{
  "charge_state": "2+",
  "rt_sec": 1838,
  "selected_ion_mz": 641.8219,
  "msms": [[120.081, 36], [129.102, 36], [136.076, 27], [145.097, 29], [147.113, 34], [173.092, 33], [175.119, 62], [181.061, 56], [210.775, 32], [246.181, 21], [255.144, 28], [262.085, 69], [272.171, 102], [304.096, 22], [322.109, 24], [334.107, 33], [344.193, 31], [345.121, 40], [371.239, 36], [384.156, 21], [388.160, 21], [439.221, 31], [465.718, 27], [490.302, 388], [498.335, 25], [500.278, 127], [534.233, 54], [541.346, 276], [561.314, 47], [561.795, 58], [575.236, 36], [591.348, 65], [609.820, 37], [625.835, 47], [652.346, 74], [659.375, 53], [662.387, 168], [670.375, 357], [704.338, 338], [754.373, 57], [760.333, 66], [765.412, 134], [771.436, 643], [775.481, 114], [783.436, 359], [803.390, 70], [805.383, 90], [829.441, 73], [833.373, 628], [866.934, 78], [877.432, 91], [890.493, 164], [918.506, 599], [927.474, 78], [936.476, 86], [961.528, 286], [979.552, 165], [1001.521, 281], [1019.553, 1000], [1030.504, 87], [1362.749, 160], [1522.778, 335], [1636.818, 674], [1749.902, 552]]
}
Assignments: [(120.081, "imm F"), (129.102, "y1-18"), (147.113, "y1"), (246.181, "y2"), (304.096, "b3-18"), (322.109, "b3"), (490.302, "y4"), (591.348, "y5"), (609.820, "parent-64^2"), (662.387, "y6"), (775.481, "y7"), (890.493, "y8"), (961.528, "y9")]
Possible identities:
  SSM(ox)ADLATPFVK | high, 90%
Modified residues: oxidation on M3
Elemental formula: C56H91N13O19S
Calculated monoisotopic mass: 1281.6275 Da
Mass error: +1.4 ppm
Precursor neutral mass: 1281.629 Da
Order not fixed by the main ion series: S1-M3, P9-F10

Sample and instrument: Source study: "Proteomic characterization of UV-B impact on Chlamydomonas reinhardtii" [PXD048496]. Organism: Chlamydomonas reinhardtii. The sample: material: cells, membrane-enriched pellet; treatment: control (UV-B blocked); time: 16 h; medium: High Salt Medium. enzyme=trypsin. Instrument for these spectra: Q Exactive HF.